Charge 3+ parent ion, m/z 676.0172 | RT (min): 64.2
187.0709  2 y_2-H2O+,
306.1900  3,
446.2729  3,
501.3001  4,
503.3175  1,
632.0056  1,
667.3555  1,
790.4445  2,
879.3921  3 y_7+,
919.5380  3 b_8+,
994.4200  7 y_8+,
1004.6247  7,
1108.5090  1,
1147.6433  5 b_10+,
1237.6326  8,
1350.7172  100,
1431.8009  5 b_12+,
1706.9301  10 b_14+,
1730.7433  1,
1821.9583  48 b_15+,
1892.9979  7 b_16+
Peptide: LVRKTSSFLDQRFQDAD - 0.90
Modified residues: none
Matched intensity: 40%
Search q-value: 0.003
Source protein: Endothelin-converting enzyme 1 (ECE1, P42892)
Taxon: Homo sapiens
Order not fixed by the main ion series: L1-F8, Q11-R12, F13-Q14

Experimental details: In terms of species, the sample is from Homo sapiens. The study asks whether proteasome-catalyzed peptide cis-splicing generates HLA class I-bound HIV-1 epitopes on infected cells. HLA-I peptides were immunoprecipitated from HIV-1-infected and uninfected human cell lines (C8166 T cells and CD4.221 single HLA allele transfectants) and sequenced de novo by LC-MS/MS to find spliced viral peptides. Peptides analyzed as is, no protease digest. What were the spectra measured on? Orbitrap Fusion Lumos.